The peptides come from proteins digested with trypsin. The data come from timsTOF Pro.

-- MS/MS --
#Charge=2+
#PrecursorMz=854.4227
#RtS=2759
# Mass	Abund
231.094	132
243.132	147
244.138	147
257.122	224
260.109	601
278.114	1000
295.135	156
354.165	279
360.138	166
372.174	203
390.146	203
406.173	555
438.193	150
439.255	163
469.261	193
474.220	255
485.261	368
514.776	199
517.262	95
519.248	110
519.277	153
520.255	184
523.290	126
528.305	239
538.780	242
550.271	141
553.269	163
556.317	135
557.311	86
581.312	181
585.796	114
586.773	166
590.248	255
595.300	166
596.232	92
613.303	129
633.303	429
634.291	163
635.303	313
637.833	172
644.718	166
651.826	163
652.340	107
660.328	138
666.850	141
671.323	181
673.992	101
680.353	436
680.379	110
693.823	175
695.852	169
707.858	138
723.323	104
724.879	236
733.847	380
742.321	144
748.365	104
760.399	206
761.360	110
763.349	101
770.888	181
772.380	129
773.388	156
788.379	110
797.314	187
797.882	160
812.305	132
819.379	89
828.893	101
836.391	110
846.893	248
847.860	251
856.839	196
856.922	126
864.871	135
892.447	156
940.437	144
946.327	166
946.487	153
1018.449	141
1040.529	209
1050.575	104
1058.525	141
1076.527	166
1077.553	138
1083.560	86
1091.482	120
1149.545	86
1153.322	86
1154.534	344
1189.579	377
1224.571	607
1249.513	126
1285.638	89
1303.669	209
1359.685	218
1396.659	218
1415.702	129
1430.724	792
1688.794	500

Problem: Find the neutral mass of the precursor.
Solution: 1706.831 Da, i.e. (m/z − 1.00728) × 2.

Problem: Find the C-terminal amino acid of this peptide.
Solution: That is methionine (M).

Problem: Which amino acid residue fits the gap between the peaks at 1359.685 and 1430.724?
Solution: A gap of 71.039 fits alanine (A), residue mass 71.037.

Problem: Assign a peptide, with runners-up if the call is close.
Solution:
* EIELADKFENLGAQM (confidence 90%)

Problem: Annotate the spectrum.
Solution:
mz,ion
243.132,b2
257.122,int(GAQ)
278.114,y2
354.165,b3-H2O
372.174,b3
406.173,y4
485.261,b4
519.248,y9++
586.773,b10-NH3++
595.300,b10++
633.303,y6
651.826,b11++
660.328,y12-NH3++
671.323,b6
680.353,b12++
770.888,b14-H2O++
946.487,b8
1058.525,b9-NH3
1189.579,b10
1285.638,b11-NH3
1359.685,b12
1430.724,b13

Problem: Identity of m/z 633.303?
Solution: Ion: y6. m/z: 633.303. Corresponds to the last 6 residues (NLGAQM), charge 1+.

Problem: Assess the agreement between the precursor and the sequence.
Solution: Referenced to the computed m/z of 854.4165, the error is +7.2 ppm.

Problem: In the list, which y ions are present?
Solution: y2, y4, y6 and y9.